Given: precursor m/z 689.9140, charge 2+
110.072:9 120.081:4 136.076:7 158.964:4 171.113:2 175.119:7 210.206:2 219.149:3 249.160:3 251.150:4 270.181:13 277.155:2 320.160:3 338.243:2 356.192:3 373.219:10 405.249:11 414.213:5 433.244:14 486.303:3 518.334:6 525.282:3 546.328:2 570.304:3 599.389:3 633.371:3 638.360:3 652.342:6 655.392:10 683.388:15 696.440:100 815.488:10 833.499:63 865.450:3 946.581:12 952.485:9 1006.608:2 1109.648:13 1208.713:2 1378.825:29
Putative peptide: LGVYIHPIIPTR
Reliability: 0.99
Modified residues: none
Elemental formula: C66H107N17O15
Calculated mass: 1377.8133 Da
Precursor mass error: +0.1 ppm
Backbone bonds with an ion: 10 of 11
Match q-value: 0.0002
Protein's organism: Candidatus Nitrosocaldus
Neutral mass: 1377.813 Da
Matched peaks:
110.072 Imm-H
136.076 Imm-Y
171.113 b2
175.119 y1
249.160 internal YI-CO
251.150 internal IH
270.181 b3
277.155 internal YI
320.160 internal GVY
356.192 y3-NH3
373.219 y3
405.249 a4
414.213 internal YIH
433.244 b4
486.303 y4
518.334 a5
546.328 b5
599.389 y5
633.371 y11++
655.392 a6
683.388 b6
696.440 y6
815.488 y7-H2O
833.499 y7
946.581 y8
1006.608 b9
1109.648 y9
1208.713 y10
1378.825 precursor

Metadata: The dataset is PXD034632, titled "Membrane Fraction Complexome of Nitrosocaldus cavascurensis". This sample is of Candidatus Nitrosocaldus cavascurensis origin. Experimental condition: material: cell membrane fraction; medium: freshwater medium with 1 mM ammonium chloride and 1 mM pyruvate; setting: bioreactor batch culture at 68 °C, pH 7.0; extract: n-dodecyl-beta-D-maltoside solubilized membrane proteins, blue-native PAGE gel bands. Enzyme used for proteolysis: trypsin. The mass spectrometer used for acquisition was Q Exactive HF. Where isotope peaks gave a fragment's charge, it was converted to its singly charged m/z.